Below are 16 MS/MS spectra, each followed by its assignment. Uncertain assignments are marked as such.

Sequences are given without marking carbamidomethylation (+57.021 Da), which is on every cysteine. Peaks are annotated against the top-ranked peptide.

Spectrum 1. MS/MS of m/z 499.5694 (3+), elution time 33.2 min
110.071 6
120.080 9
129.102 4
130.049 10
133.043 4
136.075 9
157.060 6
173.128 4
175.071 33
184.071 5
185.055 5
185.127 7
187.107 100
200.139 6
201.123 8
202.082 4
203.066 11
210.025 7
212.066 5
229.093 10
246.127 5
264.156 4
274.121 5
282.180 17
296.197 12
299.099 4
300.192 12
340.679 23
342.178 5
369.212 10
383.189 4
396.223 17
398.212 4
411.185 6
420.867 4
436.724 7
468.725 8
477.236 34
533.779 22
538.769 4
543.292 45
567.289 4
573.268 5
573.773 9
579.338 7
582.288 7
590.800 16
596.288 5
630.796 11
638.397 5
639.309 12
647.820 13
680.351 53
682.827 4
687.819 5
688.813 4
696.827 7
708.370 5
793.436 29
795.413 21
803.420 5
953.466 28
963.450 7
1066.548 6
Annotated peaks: 185.127 y1, 282.180 y2, 396.223 y3, 543.292 y4, 680.351 y5, 340.679 y5^2, 793.436 y6, 953.466 y7, 477.236 y7^2, 1066.548 y8, 533.779 y8^2, 590.800 y9^2, 647.820 y10^2, 203.066 b2, 468.725 y7-17^2, 582.288 y9-17^2, 639.309 y10-17^2, 682.827 y11-17^2, 185.055 b2-18, 299.099 b3-18, 175.071 a2, 184.071 SN-18 internal, 202.082 SN internal, 229.093 NN internal, 246.127 LC-28 internal, 274.121 LC internal, 342.178 NNL internal, 110.071 immonium H, 120.080 immonium F, 133.043 immonium C(cam)
Candidate: DSNNLCLHFNPR[Label:13C(6)15N(4)]
Chance of being right: 99%
Intensity explained: 58%
Bonds covered: 10 of 11
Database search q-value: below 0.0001

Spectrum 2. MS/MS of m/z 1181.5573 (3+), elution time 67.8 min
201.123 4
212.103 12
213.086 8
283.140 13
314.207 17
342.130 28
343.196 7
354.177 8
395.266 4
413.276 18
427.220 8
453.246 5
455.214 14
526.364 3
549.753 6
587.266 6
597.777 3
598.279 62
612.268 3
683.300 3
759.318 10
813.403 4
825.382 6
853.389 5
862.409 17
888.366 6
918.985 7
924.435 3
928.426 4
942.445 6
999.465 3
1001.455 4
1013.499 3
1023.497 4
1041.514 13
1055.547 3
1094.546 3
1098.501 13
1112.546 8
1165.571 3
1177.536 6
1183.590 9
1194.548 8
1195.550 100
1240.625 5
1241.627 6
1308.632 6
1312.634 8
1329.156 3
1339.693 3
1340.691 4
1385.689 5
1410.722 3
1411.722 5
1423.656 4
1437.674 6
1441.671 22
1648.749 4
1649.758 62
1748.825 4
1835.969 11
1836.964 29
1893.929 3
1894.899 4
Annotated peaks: 343.196 y3, 587.266 y5, 759.318 y7, 888.366 y8, 1001.455 y9, 1098.501 y10, 549.753 y10^2, 1195.550 y11, 598.279 y11^2, 1308.632 y12, 1437.674 y13, 1649.758 y15, 825.382 y15^2, 1748.825 y16, 813.403 b8, 942.445 b9, 1041.514 b10, 1112.546 b11, 1183.590 b12, 1312.634 b13, 1441.671 b14, 1893.929 b19, 1177.536 y11-18, 924.435 b9-18, 1023.497 b10-18, 1094.546 b11-18, 1165.571 b12-18, 1423.656 b14-18, 212.103 PN internal, 213.086 PD internal, 283.140 PNA internal, 342.130 PDE internal, 354.177 PNAA internal, 453.246 PNAAV internal, 455.214 PDEI internal
Candidate: LGLGIDEDEVAAEEPNAAVPDEIPPLEGDEDASR[Label:13C(6)15N(4)]
Chance of being right: 99%
Intensity explained: 71%
Bonds covered: 18 of 33
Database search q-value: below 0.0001

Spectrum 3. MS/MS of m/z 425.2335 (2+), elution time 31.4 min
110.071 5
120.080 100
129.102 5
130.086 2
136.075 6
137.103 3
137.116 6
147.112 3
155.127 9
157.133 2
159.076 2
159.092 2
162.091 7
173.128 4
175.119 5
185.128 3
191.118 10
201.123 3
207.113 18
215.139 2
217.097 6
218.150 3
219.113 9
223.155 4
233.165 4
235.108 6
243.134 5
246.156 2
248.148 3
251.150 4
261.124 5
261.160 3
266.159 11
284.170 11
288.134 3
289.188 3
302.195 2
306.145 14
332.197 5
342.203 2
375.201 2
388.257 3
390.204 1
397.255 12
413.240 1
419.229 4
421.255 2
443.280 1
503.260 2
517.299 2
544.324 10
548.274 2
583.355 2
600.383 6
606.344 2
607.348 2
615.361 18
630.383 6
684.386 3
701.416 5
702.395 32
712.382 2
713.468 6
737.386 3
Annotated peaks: 155.127 y1, 284.170 y2, 397.255 y3, 544.324 y4, 615.361 y5, 702.395 y6, 235.108 b2, 306.145 b3, 137.116 y1-18, 266.159 y2-18, 684.386 y6-18, 217.097 b2-18, 288.134 b3-18, 207.113 a2, 159.076 SA internal, 191.118 AF-28 internal, 215.139 LE-28 internal, 219.113 AF internal, 233.165 FL-28 internal, 243.134 LE internal, 261.160 FL internal, 332.197 AFL internal, 390.204 FLE internal, 419.229 SAFL internal, 120.080 immonium F
Candidate: FSAFLEK[Label:13C(6)15N(2)]
Chance of being right: 99%
Intensity explained: 71%
Bonds covered: 6 of 6
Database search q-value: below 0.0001

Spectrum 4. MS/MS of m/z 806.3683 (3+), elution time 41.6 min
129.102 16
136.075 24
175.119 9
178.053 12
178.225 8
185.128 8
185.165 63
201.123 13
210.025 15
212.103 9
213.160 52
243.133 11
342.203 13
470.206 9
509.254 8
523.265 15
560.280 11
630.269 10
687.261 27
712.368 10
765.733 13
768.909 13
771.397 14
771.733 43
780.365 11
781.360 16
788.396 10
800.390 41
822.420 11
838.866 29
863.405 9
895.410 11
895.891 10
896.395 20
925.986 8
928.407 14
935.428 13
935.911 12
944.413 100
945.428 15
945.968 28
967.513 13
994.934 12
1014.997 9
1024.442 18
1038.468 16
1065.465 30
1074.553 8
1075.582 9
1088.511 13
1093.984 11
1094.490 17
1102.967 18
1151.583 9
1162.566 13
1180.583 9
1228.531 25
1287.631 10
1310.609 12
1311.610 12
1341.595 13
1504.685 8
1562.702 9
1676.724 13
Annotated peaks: 470.206 y3, 687.261 y5, 928.407 y7, 1065.465 y8, 1228.531 y9, 1341.595 y10, 1504.685 y11, 781.360 y12^2, 1676.724 y13, 838.866 y13^2, 895.891 y14^2, 944.413 y15^2, 994.934 y16^2, 1038.468 y17^2, 1102.967 y18^2, 213.160 b2, 342.203 b3, 129.102 y1-18, 935.911 y15-17^2, 1093.984 y18-18^2, 895.410 b9-18, 896.395 b9-17, 800.390 b14-18^2, 185.165 a2, 212.103 PN internal, 243.133 LE internal, 136.075 immonium Y, 1094.490 y18-18^2 iso1
Candidate: VLESTPNN[Deamidated]GYLYHQIGCCYK
Chance of being right: 95%
Intensity explained: 59%
Bonds covered: 14 of 19
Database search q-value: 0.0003

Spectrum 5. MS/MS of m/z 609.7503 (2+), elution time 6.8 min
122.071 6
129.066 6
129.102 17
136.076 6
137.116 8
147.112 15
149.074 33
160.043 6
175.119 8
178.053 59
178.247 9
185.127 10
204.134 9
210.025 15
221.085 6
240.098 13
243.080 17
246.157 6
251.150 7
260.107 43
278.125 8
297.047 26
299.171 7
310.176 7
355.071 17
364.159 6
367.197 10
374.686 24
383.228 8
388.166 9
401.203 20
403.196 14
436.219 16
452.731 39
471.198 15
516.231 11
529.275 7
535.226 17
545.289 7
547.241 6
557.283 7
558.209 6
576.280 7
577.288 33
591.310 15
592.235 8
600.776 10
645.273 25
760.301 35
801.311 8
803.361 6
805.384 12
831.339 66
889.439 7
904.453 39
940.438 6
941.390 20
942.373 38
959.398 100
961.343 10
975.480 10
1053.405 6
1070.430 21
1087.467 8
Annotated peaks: 185.127 y1, 401.203 y3, 516.231 y4, 645.273 y5, 760.301 y6, 831.339 y7, 959.398 y8, 260.107 b2, 388.166 b3, 941.390 y8-18, 942.373 y8-17, 471.198 y8-18^2, 1070.430 y9-17, 535.226 y9-18^2, 243.080 b2-17
Candidate: MQQADEDSER[Label:13C(6)15N(4)]
Chance of being right: 99%
Intensity explained: 42%
Bonds covered: 7 of 9
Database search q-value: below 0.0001

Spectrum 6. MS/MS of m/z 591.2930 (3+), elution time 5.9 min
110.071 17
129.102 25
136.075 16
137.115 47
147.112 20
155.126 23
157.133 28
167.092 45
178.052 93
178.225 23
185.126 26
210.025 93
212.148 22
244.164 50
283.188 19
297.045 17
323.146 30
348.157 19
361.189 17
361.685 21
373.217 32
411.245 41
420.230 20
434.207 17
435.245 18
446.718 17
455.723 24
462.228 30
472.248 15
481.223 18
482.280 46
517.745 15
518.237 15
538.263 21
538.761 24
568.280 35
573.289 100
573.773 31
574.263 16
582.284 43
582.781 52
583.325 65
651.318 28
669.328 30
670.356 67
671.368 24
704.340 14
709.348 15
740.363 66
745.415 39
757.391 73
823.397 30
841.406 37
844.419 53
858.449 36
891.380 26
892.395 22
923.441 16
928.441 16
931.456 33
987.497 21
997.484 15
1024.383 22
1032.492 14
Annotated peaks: 155.126 y1, 212.148 y2, 283.188 y3, 411.245 y5, 482.280 y6, 583.325 y7, 670.356 y8, 757.391 y9, 844.419 y10, 931.456 y11, 1032.492 y12, 568.280 b6, 669.328 b7, 740.363 b8, 841.406 b9, 928.441 b10, 137.115 y1-18, 651.318 b7-18, 361.685 b8-18^2, 823.397 b9-18, 455.723 b10-18^2
Candidate: K[Label:13C(6)15N(2)]EGTGSTATSSSSTAGAAGK[Label:13C(6)15N(2)]
Chance of being right: 99%
Intensity explained: 39%
Bonds covered: 13 of 19
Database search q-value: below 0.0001

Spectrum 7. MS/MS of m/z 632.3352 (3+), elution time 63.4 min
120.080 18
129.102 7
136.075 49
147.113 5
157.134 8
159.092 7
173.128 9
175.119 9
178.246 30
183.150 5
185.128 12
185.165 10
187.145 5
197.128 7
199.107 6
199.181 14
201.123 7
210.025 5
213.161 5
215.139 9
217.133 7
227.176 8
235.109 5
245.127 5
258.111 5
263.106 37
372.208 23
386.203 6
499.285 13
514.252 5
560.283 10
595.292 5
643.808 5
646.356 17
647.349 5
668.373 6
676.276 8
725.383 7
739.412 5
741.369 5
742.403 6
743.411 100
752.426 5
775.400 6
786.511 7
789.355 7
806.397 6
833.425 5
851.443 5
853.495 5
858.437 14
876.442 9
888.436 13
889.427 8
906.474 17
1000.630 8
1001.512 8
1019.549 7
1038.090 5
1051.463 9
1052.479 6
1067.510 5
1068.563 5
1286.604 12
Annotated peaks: 386.203 y3, 499.285 y4, 646.356 y5, 743.411 y6, 372.208 y6^2, 906.474 y7, 1019.549 y8, 185.128 b2, 775.400 b7, 876.442 b8, 858.437 b8-18, 157.134 a2, 187.145 TL-28 internal, 197.128 TL-18 internal, 215.139 TL internal, 217.133 PF-28 internal, 245.127 PF internal, 258.111 QE internal, 120.080 immonium F, 136.075 immonium Y
Candidate: LAQEGIYTLYPFINSR[Label:13C(6)15N(4)]
Chance of being right: 99%
Intensity explained: 49%
Bonds covered: 8 of 15
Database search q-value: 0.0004

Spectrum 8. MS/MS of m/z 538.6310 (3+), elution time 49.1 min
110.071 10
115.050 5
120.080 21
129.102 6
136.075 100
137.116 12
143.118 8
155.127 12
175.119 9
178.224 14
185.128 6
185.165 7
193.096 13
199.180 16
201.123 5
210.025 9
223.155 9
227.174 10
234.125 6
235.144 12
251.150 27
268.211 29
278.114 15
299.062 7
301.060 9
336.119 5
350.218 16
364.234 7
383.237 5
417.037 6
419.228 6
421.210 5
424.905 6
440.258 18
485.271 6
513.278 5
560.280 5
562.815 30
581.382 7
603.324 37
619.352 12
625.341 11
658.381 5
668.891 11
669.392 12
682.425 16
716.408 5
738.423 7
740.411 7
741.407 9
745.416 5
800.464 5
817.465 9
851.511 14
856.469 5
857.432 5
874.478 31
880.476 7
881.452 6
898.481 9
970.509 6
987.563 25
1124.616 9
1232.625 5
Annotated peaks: 155.127 y1, 268.211 y2, 383.237 y3, 440.258 y4, 603.324 y5, 716.408 y6, 817.465 y7, 874.478 y8, 987.563 y9, 1124.616 y10, 562.815 y10^2, 619.352 y11^2, 668.891 y12^2, 115.050 b2, 278.114 b3, 740.411 b7, 898.481 b9, 137.116 y1-18, 856.469 y8-18, 741.407 y13-18^2, 880.476 b9-18, 223.155 LH-28 internal, 251.150 LH internal, 336.119 YGD internal, 350.218 VLH internal, 364.234 LHI internal, 110.071 immonium H, 136.075 immonium Y, 669.392 y12^2 iso1
Candidate: GGYVLHIGTIYGDLK[Label:13C(6)15N(2)]
Chance of being right: 99%
Intensity explained: 63%
Bonds covered: 13 of 14
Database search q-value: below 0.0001

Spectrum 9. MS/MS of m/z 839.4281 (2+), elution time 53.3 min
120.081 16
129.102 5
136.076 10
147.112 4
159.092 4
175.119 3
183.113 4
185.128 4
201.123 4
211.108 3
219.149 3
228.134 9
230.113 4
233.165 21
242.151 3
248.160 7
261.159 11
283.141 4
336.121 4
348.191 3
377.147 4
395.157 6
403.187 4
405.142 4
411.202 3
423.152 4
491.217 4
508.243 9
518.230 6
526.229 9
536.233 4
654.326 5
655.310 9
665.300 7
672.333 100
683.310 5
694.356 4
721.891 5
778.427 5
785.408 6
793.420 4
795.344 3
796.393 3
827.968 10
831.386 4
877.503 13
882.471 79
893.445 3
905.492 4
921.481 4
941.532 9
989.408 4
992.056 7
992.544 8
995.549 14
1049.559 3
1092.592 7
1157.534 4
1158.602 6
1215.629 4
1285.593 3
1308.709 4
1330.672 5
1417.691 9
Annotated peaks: 147.112 y1, 672.333 y6, 785.408 y7, 882.471 y8, 995.549 y9, 1158.602 y10, 1215.629 y11, 1330.672 y12, 1417.691 y13, 261.159 b2, 348.191 b3, 683.310 b6, 796.393 b7, 893.445 b8, 129.102 y1-18, 654.326 y6-18, 655.310 y6-17, 665.300 b6-18, 233.165 a2, 183.113 LS-18 internal, 201.123 LS internal, 283.141 PGQ internal, 336.121 N[Deamidated]GY internal, 423.152 SN[Deamidated]GY internal, 120.081 immonium F, 136.076 immonium Y
Candidate: FLSN[Deamidated]GYIPIPGQQDK
Chance of being right: 99%
Intensity explained: 63%
Bonds covered: 9 of 14
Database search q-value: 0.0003

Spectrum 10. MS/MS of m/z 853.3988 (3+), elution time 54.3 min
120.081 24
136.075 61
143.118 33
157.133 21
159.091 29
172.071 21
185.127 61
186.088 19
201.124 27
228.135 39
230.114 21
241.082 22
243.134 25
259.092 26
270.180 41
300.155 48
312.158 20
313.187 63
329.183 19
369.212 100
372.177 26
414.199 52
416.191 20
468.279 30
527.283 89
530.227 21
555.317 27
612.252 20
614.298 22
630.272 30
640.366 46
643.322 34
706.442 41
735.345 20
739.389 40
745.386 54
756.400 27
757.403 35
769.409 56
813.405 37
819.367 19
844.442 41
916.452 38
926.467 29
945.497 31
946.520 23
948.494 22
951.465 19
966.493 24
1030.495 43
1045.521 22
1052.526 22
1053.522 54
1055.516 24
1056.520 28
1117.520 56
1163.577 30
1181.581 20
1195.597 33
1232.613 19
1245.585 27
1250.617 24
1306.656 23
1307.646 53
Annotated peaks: 300.155 y2, 414.199 y3, 527.283 y4, 640.366 y5, 769.409 y6, 916.452 y7, 1030.495 y8, 1117.520 y9, 1245.585 y10, 185.127 b2, 313.187 b3, 555.317 b5, 813.405 b7, 1055.516 b9, 966.493 y8-64, 1053.522 y9-64, 1181.581 y10-64, 614.298 y10-18^2, 157.133 a2, 372.177 LEE internal, 1056.520 b9 iso1
Candidate: IAQLEEELEEEQSNM[Oxidation]ELLNDR[Label:13C(6)15N(4)]
Chance of being right: 99%
Intensity explained: 40%
Bonds covered: 14 of 20
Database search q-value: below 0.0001

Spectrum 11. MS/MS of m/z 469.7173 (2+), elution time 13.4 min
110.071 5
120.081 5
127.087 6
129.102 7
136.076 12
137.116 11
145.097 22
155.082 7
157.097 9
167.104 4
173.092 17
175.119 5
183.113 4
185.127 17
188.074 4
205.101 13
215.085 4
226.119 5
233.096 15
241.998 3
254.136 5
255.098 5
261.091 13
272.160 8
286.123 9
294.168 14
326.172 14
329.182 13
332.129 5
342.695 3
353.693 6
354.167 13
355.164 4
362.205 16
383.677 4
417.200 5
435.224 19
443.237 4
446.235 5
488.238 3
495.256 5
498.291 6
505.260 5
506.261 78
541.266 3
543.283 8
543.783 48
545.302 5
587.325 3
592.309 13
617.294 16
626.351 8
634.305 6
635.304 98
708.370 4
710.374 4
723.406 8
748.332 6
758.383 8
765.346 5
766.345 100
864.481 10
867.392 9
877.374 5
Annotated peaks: 185.127 y1, 272.160 y2, 435.224 y3, 506.261 y4, 635.304 y5, 766.345 y6, 383.677 y6^2, 867.392 y7, 173.092 b2, 617.294 y5-18, 748.332 y6-18, 155.082 b2-18, 286.123 b3-18, 145.097 a2, 205.101 TM-28 internal, 215.085 TM-18 internal, 233.096 TM internal, 261.091 ME internal, 332.129 MEA internal, 136.076 immonium Y
Candidate: ATMEAYSR[Label:13C(6)15N(4)]
Chance of being right: 99%
Intensity explained: 59%
Bonds covered: 7 of 7
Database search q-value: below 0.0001

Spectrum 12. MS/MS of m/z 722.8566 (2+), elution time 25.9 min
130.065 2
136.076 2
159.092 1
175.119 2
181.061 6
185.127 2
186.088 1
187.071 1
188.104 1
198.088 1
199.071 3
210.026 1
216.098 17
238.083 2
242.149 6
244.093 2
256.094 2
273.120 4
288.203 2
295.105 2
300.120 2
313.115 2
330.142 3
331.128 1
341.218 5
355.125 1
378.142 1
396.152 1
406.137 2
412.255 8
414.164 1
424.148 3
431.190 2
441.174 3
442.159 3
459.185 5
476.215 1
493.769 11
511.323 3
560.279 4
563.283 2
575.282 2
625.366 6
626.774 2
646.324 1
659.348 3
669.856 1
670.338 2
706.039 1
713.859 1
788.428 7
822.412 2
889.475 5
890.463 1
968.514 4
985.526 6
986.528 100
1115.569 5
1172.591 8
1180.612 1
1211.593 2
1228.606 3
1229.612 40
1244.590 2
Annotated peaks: 185.127 y1, 242.149 y2, 341.218 y3, 412.255 y4, 511.323 y5, 625.366 y6, 788.428 y7, 889.475 y8, 986.528 y9, 493.769 y9^2, 1115.569 y10, 1172.591 y11, 1229.612 y12, 216.098 b2, 273.120 b3, 330.142 b4, 459.185 b5, 968.514 y9-18, 1211.593 y12-18, 670.338 y13-18^2, 198.088 b2-18, 199.071 b2-17, 256.094 b3-17, 313.115 b4-17, 441.174 b5-18, 442.159 b5-17, 188.104 a2, 431.190 a5, 713.859 prec-18^2, 186.088 QG internal, 187.071 GE internal, 244.093 GGE internal, 476.215 PTYN internal, 575.282 PTYNV internal, 646.324 PTYNVA internal, 136.076 immonium Y
Candidate: SQGGEPTYNVAVGR[Label:13C(6)15N(4)]
Chance of being right: 99%
Intensity explained: 83%
Bonds covered: 12 of 13
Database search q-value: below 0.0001

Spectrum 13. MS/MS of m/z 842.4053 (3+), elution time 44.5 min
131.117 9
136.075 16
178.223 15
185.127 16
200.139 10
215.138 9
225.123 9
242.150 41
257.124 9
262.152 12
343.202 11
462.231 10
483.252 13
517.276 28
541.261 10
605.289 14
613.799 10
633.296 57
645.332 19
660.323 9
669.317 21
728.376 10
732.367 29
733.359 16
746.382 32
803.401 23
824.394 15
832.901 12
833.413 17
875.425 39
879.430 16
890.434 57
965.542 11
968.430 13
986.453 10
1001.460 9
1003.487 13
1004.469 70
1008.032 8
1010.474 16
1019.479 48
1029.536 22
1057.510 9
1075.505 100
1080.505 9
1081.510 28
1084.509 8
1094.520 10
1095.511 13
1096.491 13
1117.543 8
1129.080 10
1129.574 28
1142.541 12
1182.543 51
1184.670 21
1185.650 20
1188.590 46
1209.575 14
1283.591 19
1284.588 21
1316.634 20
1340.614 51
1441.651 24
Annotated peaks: 185.127 y1, 517.276 y4, 645.332 y5, 746.382 y6, 875.425 y7, 1004.469 y8, 1075.505 y9, 1188.590 y10, 1142.541 y19^2, 242.150 b2, 879.430 b7, 1010.474 b8, 1081.510 b9, 541.261 b9^2, 1209.575 b10, 605.289 b10^2, 669.317 b11^2, 728.376 y6-18, 986.453 y8-18, 225.123 b2-17, 733.359 b6-18, 343.202 a3, 257.124 QQ internal
Candidate: LQEDK[Label:13C(6)15N(2)]EQMAQQLAEETQGFQR[Label:13C(6)15N(4)]
Chance of being right: 99%
Intensity explained: 43%
Bonds covered: 13 of 20
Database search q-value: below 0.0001

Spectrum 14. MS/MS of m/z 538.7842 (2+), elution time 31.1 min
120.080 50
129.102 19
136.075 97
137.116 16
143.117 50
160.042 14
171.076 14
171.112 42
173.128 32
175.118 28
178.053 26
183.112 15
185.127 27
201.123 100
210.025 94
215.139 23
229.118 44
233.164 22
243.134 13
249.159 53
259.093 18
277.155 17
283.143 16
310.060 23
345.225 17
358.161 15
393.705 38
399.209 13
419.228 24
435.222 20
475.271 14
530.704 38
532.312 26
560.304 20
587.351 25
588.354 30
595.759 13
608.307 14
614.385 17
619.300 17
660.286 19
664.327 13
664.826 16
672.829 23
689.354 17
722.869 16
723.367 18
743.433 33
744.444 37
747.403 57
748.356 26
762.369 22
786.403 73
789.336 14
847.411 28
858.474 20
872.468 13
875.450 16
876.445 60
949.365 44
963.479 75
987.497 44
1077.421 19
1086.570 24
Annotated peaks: 185.127 y1, 419.228 y3, 532.312 y4, 747.403 y6, 876.445 y7, 963.479 y8, 201.123 b2, 183.112 b2-18, 173.128 a2, 120.080 immonium F
Candidate: LSESQLSFR[Label:13C(6)15N(4)]
Chance of being right: 99%
Intensity explained: 24%
Bonds covered: 6 of 8
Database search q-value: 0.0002

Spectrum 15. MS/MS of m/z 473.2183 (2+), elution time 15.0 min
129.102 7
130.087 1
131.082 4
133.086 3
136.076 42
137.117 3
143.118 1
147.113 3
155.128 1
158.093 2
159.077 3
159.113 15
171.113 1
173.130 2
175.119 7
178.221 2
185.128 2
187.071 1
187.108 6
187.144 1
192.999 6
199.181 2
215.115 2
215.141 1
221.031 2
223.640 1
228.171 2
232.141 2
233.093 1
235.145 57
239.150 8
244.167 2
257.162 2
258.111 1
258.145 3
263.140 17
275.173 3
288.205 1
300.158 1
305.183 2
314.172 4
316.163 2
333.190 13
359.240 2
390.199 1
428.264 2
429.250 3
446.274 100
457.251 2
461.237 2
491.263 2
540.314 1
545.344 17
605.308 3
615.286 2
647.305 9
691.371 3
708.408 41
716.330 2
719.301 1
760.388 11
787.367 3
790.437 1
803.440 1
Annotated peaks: 185.128 y1, 314.172 y2, 615.286 y4, 716.330 y5, 787.367 y6, 159.077 b2, 131.082 a2
Candidate: SAATWDER[Label:13C(6)15N(4)]
Chance of being right: 50%

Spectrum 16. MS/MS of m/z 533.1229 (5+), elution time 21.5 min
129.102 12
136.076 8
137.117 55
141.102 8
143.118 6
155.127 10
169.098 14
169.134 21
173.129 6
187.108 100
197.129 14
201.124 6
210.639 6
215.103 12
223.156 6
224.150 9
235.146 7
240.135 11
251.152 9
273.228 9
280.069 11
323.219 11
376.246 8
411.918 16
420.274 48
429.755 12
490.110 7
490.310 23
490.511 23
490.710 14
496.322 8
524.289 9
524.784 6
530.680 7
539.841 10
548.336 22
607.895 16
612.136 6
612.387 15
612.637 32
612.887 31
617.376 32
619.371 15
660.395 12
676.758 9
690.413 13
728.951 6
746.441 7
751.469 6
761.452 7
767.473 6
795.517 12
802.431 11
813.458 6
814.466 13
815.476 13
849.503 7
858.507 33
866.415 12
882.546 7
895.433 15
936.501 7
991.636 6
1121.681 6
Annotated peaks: 155.127 y1, 323.219 y3, 420.274 y4, 210.639 y4^2, 548.336 y6, 619.371 y7, 690.413 y8, 761.452 y9, 858.507 y10, 429.755 y10^2, 617.376 y14^2, 411.918 y14^3, 728.951 y16^2, 660.395 y22^3, 490.310 y26^5, 215.103 b2, 1121.681 b24^2, 137.117 y1-18, 187.108 a2, 240.135 PAA internal, 376.246 K[Label:13C(6)15N(2)]PAA internal, 490.511 y26^5 iso1, 490.710 y26^5 iso2
Candidate: DVPVK[Label:13C(6)15N(2)]K[Label:13C(6)15N(2)]PAGPSISK[Label:13C(6)15N(2)]PAAK[Label:13C(6)15N(2)]PAAAGAPPAK[Label:13C(6)15N(2)]
Chance of being right: 90%
Intensity explained: 53%
Bonds covered: 12 of 27
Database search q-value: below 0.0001

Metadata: Biological source: Homo sapiens. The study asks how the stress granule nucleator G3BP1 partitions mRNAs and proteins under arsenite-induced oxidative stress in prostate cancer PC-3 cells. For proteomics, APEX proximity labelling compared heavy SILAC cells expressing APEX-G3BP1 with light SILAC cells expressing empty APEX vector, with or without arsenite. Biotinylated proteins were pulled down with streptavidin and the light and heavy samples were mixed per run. SILAC (13C6-Arg, D4-Lys); APEX-G3BP1 or empty-vector APEX biotin-tyramide/H2O2 proximity labelling; streptavidin bead pull-down; light and heavy pull-downs mixed; Orbitrap Fusion Lumos LC-MS/MS. Sample details: strain: PC-3; material: cells; extract: streptavidin pull-down of APEX-biotinylated proteins; silac mix: light empty-vector APEX control and heavy APEX-G3BP1. Enzyme: trypsin. Fragmentation by HCD; spectra measured on Orbitrap Fusion Lumos.